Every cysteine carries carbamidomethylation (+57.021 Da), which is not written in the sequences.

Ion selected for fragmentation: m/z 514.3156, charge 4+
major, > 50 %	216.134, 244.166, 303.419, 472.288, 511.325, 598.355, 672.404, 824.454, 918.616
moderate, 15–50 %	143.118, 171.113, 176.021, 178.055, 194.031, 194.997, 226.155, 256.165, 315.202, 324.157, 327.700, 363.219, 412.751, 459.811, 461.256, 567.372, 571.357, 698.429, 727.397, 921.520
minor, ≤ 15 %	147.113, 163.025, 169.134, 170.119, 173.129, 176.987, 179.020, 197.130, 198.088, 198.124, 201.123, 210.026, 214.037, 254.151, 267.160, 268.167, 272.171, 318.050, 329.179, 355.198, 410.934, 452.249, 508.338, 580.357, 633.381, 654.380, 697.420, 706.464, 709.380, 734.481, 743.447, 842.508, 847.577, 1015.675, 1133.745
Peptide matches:
1. SKPAKKPLVLAPPESPVAPK (high)
Molecular formula: C96H164N24O25 | Bonds covered: 9 of 19 | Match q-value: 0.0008 | Residues the ladder does not order: S1-K2, P3-A11, P16-V17
Annotation: 244.166 y2; 598.355 y6; 216.134 b2; 824.454 y8; 511.325 y5; 567.372 b11²⁺; 256.165 y5²⁺; 461.256 y9²⁺; 315.202 y3; 324.157 internal-PPE; 226.155 y2-H2O; 727.397 y7; 410.934 b12³⁺; 198.124 b2-H2O; 1133.745 b11; 355.198 y7-H2O²⁺; 268.167 internal-PVA; 147.113 y1; 709.380 y7-H2O; 452.249 y9-H2O²⁺

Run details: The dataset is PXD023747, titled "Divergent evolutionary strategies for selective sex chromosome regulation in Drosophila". Sample source (organism): Drosophila virilis. Recorded for this sample: treatment: FLAG pull-down of MSL2vir-FLAG; extract: anti-FLAG affinity purification, on-bead tryptic digest. Proteins were subjected to digestion with trypsin. The spectra come from Q Exactive HF, and fragmentation was by HCD.